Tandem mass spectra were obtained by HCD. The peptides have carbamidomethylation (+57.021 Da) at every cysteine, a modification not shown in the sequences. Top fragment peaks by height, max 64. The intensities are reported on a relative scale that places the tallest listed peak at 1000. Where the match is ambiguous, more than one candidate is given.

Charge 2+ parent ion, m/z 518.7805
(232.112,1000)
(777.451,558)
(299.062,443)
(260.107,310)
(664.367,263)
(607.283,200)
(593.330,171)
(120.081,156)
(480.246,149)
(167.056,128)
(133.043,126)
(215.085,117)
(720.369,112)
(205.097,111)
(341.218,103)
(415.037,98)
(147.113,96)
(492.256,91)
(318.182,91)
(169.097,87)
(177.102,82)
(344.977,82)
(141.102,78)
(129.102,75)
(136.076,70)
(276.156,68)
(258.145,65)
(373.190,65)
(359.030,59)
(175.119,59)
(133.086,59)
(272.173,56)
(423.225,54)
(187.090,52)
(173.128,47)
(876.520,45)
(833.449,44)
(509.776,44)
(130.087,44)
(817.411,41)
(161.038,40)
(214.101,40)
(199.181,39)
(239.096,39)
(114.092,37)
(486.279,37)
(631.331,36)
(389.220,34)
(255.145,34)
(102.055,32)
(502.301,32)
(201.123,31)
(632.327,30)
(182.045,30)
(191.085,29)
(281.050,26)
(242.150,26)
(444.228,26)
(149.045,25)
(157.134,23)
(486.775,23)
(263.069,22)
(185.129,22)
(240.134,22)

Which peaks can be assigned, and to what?
y1 +K = 147.113 | y2 +E = 276.156 | y3 +F = 423.225 | y4 +G = 480.246 | y5 +L = 593.330 | y6 +A = 664.367 | y7 +L = 777.451 | y8 +V = 876.520 | b2 +CV = 260.107 | b3 +L = 373.190 | b4 +A = 444.228 | y1-H2O = 129.102 | y1-NH3 = 130.087 | y2-H2O = 258.145 | a1 = 133.043 | a2 = 232.112 | parent-H2O++ = 509.776 | internal LA-CO = 157.134 | internal GF-CO = 177.102 | internal LA = 185.129 | internal GF = 205.097 | internal ALG = 242.150 | internal LGF = 318.182 | internal ALGF = 389.220 | imm. E = 102.055 | imm. F = 120.081

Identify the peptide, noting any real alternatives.
CVLALGFEK 0.99